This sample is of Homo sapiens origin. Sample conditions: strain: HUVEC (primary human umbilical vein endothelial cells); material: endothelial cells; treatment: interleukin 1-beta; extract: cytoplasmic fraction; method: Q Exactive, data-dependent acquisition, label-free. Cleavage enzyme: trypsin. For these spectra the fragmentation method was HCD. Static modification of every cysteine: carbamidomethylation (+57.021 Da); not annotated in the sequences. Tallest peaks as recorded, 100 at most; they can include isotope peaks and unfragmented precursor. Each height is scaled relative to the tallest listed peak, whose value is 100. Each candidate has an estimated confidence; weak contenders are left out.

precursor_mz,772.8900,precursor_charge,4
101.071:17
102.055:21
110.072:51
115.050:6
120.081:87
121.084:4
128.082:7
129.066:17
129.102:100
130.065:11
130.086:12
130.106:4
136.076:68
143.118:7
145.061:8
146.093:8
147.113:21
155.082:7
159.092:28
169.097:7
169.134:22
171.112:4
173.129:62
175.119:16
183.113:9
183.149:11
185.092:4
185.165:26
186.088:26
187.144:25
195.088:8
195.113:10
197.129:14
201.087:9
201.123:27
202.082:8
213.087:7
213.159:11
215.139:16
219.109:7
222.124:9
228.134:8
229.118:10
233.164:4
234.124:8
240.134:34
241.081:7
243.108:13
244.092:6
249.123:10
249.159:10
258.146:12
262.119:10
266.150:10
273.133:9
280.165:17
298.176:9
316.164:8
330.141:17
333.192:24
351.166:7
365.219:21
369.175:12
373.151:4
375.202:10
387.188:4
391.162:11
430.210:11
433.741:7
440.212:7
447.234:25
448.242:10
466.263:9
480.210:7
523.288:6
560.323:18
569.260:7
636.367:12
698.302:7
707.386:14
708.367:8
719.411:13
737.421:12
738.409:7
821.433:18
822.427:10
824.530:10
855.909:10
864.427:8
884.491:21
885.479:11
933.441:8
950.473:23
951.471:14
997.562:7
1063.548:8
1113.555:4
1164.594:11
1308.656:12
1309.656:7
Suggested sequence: EKEAEEAEKQLFHGTPVTIENFLNWK via the M+1 peak
Match probability: 0.85
Modified residues: none | Molecular formula: C140H211N35O44 | Theoretical neutral mass: 3086.5349 Da | Matched intensity: 46% | Cleavages seen: 12 of 25 | Neutral mass: 3087.531 Da (M+1 peak)
Peaks accounted for: 129.10 y1-H2O | 120.08 imm(F) | 110.07 imm(H) | 240.13 b2-H2O | 159.09 imm(W) | 447.23 y3 | 333.19 y2 | 950.47 y7 | 102.06 a1 | 147.11 y1 | 821.43 y6 | 560.32 y4 | 101.07 imm(Q) | 280.17 int TPV-H2O | 951.47 y7 isotope | 707.39 y5 | 369.18 b3-H2O | 258.15 b2 | 130.09 y1-NH3 | 391.16 int ENF | 430.21 y3-NH3 | 1164.59 y9 | 375.20 int NFL | 855.91 b15-NH3^2 | 298.18 int TPV | 864.43 b15^2 | 933.44 y7-NH3 | 1063.55 y8 | 316.16 y2-NH3 | 569.26 b5-H2O | 440.21 b4-H2O | 698.30 b6-H2O | 387.19 b3 | 121.08 imm(F) isotope | 130.11 y1-H2O isotope | 373.15 int ENF-H2O | 185.09 b3-H2O^2